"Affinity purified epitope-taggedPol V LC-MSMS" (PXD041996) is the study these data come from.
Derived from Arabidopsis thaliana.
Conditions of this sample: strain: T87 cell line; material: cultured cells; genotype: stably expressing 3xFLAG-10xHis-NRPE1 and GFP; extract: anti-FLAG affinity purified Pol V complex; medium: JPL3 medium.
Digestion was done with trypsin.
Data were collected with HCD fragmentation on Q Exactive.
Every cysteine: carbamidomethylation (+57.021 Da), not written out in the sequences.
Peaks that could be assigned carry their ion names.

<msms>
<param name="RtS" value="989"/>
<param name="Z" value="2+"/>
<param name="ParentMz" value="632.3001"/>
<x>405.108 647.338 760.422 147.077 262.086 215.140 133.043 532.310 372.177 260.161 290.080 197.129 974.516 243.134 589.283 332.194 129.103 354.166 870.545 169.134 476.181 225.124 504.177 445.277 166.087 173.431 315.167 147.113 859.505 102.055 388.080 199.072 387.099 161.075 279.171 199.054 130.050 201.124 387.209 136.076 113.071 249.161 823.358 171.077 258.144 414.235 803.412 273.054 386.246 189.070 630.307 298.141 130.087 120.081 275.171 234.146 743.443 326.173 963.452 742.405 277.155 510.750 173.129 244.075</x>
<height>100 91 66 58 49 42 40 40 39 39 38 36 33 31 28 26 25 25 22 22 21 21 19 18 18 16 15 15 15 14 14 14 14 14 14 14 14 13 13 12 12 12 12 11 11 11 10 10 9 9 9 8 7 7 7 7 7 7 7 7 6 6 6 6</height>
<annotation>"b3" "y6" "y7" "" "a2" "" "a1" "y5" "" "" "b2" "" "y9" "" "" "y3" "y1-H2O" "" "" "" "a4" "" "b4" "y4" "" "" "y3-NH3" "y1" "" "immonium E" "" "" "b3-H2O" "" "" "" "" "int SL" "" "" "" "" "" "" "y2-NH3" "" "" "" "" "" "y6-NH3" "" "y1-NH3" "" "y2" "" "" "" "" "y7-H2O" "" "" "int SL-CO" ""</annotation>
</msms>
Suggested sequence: CEDVIN(deam)SLGQK (very strong)
Formula: C51H86N14O21S
Calculated mass: 1262.5813 Da
Share of listed intensity explained: 50%
Cleavages seen: 9 of 10
Observed mass: 1262.586 Da